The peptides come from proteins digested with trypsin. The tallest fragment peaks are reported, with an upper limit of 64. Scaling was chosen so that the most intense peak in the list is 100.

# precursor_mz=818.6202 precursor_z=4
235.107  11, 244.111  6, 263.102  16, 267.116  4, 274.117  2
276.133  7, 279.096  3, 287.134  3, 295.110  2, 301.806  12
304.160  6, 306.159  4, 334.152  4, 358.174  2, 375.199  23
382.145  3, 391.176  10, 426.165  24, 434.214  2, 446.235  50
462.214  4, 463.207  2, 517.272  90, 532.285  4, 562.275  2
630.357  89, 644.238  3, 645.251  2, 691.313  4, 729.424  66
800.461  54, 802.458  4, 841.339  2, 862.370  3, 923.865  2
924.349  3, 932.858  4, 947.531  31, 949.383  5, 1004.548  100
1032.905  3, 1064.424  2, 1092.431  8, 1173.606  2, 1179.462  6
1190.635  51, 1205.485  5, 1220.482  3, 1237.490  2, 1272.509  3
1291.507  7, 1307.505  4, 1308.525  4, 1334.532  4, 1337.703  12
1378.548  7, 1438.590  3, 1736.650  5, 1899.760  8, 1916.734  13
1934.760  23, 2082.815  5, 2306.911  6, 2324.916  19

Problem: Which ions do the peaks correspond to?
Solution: y2+ = 304.16, y3+ = 375.20, y4+ = 446.24, y5+ = 517.27, y6+ = 630.36, y7+ = 729.42, y8+ = 800.46, y9+ = 947.53, y10+ = 1004.55, y11+ = 1190.64, y12+ = 1337.70, b2+ = 263.10, b3+ = 426.17, b5+ = 644.24, b8+ = 949.38, b18+ = 1934.76, b21+ = 2324.92, y2-NH3+ = 287.13, y3-NH3+ = 358.17, y11-NH3+ = 1173.61, b18-H2O+ = 1916.73, b19-NH3++ = 1032.91, b21-H2O+ = 2306.91, a2+ = 235.11, int YM-CO = 267.12, int GFA = 276.13, int DY = 279.10, int YM = 295.11, int FW-CO = 306.16, int FW = 334.15, int YMS = 382.15, int FWG = 391.18, int PAHAG = 434.21, int AFWG = 462.21, int PAHAGQ = 562.28

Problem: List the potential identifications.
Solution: FDYMSPAHAGQEGNDDQAFWGFAVLAAAER, 0.99

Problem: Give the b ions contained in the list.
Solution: b2, b3, b5, b8, b18 and b21.